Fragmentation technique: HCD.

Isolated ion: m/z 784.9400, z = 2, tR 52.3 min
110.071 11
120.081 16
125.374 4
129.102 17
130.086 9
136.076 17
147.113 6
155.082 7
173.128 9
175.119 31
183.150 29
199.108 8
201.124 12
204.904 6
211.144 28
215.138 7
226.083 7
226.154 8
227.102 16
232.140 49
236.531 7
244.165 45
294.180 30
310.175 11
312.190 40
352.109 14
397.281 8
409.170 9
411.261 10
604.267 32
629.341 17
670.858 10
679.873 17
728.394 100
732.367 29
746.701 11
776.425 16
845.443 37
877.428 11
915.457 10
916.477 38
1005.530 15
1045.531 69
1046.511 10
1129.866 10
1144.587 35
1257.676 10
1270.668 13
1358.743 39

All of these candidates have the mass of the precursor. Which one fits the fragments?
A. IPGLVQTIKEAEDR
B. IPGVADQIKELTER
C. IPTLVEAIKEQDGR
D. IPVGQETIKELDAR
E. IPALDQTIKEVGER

C, which is IPTLVEAIKEQDGR. Matched ions (b and y): 5 for A, 5 for B, 15 for C, 5 for D and 5 for E.

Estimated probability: 99%
What each peak is: 175.119 y1, 183.150 a2, 199.108 int PT, 211.144 b2, 215.138 int TL, 232.140 y2, 294.180 b3-H2O, 312.190 b3, 411.261 int PTLV, 604.267 y5, 629.341 y11 2+, 670.858 y12-H2O 2+, 679.873 y12 2+, 728.394 y13 2+, 732.367 y6, 776.425 prec-NH3 2+, 845.443 y7, 916.477 y8, 1045.531 y9, 1144.587 y10, 1257.676 y11, 1358.743 y12